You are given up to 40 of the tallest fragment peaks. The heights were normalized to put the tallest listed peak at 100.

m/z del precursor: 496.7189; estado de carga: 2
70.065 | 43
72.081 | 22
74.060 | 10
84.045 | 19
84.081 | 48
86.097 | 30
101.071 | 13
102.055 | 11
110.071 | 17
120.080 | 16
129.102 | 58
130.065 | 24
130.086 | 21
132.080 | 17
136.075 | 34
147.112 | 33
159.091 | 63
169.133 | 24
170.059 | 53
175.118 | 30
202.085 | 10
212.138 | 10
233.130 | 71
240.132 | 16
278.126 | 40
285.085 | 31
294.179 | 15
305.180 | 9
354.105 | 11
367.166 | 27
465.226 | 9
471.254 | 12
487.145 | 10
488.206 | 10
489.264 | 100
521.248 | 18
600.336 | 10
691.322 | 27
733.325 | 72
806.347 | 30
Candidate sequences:
* WDSDPSGTK, probability 0.99
Chemical formula: C42H61N11O17
Calculated mass: 991.4247 Da
Precursor mass error: -1.5 ppm
Intensity explained: 41%
Bonds covered: 5 of 8
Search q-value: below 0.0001
Order taken from the database: S3-D4, P5-S6, G7-T8
Annotation:
mz,ion
147.112,y1
305.180,y3
489.264,y5
691.322,y7
806.347,y8
129.102,y1-H2O
130.086,y1-NH3
471.254,y5-H2O
488.206,precursor-NH3++
70.065,immonium P
74.060,immonium T
84.081,immonium K-NH3
159.091,immonium W

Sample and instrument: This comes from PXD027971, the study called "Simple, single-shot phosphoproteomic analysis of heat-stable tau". Species listed for the study: Macaca mulatta and Rattus norvegicus. Conditions of this sample: material: dorsolateral prefrontal cortex; time: 28.6 years of age; age group: aged; extract: heat-stable fraction, total lysate (unenriched). Enzyme used for proteolysis: trypsin. Note that the instrument was Q Exactive.